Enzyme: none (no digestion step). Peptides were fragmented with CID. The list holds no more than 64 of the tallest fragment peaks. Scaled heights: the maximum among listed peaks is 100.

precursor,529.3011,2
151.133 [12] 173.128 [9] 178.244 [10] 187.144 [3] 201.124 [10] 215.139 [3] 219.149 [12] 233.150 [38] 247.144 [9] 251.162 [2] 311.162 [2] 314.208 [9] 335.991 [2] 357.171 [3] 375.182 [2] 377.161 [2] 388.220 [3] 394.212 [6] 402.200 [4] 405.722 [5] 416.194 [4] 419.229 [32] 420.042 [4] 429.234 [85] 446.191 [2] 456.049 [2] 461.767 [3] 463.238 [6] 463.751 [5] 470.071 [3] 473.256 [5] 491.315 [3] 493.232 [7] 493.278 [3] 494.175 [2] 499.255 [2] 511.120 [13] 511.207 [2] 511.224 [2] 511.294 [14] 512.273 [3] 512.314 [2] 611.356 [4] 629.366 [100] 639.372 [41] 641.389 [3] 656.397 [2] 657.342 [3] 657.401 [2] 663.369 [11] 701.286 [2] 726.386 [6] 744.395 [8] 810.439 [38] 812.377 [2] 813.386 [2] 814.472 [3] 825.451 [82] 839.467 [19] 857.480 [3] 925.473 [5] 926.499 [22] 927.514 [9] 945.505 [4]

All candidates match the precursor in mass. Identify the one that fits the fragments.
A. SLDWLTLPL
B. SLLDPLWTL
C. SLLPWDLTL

B, SLLDPLWTL. Matching the b and y ions to the spectrum gives 3 for A, 11 for B and 7 for C.

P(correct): 99%
Assignments: {"a2": 173.128, "b2": 201.124, "y2-H2O": 215.139, "y2": 233.150, "b3": 314.208, "y3": 419.229, "b4": 429.234, "y5-H2O": 611.356, "y5": 629.366, "b6": 639.372, "y6-H2O": 726.386, "y6": 744.395, "b7": 825.451, "y7-H2O": 839.467, "y7": 857.480, "b8": 926.499}